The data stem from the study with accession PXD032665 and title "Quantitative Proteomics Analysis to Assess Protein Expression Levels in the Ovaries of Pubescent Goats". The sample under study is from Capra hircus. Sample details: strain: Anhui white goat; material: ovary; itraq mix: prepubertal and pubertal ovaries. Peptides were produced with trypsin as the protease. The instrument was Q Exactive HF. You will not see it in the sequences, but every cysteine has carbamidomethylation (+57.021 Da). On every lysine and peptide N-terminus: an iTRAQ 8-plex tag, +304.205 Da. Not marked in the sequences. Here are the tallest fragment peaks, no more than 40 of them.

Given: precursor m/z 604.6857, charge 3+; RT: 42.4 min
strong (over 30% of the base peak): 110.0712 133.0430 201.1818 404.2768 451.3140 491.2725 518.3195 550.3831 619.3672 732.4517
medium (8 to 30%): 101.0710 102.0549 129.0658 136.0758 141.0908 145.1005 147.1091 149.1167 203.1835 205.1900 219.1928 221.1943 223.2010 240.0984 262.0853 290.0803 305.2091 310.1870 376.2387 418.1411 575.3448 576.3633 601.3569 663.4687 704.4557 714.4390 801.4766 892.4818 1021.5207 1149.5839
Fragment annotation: 451.3140 y1, 550.3831 y2, 663.4687 y3, 404.2768 b1, 518.3195 b2, 619.3672 b3, 732.4517 b4, 892.4818 b5, 1021.5207 b6, 1149.5839 b7, 601.3569 b3-H2O, 714.4390 b4-H2O, 704.4557 a4, 101.0710 imm(Q), 102.0549 imm(E), 133.0430 imm(C(cam)), 305.2091 tag ion
Best match: VNTLCEQLVK
Match probability: 99%
PTMs: only the fixed ones
Chemical formula: C65[13C]14H138N20[15N]2O23S
Mass error: -4.6 ppm
Explained intensity: 50%
Backbone bonds with an ion: 9 of 9
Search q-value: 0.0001
Observed mass: 1811.035 Da
Residues the ladder does not order: none